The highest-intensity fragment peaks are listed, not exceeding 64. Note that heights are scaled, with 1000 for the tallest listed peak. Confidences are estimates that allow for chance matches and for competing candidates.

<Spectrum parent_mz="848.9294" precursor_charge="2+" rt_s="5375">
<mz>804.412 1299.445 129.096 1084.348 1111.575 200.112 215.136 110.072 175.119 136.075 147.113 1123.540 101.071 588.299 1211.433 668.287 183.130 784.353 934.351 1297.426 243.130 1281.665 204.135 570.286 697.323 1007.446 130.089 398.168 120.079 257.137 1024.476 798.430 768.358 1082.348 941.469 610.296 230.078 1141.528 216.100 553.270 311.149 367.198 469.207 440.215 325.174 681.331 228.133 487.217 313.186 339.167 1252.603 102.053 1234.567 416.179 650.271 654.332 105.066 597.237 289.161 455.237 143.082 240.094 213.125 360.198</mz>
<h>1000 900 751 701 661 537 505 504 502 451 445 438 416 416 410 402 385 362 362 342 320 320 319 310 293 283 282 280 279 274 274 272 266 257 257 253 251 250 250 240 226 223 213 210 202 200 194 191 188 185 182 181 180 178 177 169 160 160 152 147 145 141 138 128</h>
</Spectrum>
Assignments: 147.113 -> y1 | 804.412 -> y7 | 941.469 -> y8 | 1111.575 -> y10 | 1281.665 -> y12 | 416.179 -> b5 | 487.217 -> b6 | 588.299 -> b13^2 | 130.089 -> y1-NH3 | 398.168 -> b5-H2O | 469.207 -> b6-H2O | 228.133 -> int(AVG) | 313.186 -> int(AAAV) | 101.071 -> Q immonium | 110.072 -> H immonium
Best candidate: GSEAAAVGLHPGQC(mmts)ILK 0.90
Modified residues: methylthio (MMTS) blocking on C14
Formula: C72H121N21O22S2
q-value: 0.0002
Protein: Phosphatidylinositol-3,4,5-trisphosphate dependent Rac exchange factor 1 (PREX1, A0A8V0ZX63)
Organism: Gallus gallus
Observed mass: 1695.844 Da
Stretches of unproven order: G1-A5, G8-L9, P11-Q13, C14-L16

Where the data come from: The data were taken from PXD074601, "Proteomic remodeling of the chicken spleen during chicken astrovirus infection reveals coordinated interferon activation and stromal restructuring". This one is from Gallus gallus. The sample: strain: specific-pathogen-free White Leghorn; material: spleen; time: 4 days post-infection. The peptides come from proteins digested with trypsin. Spectrometer: Q Exactive.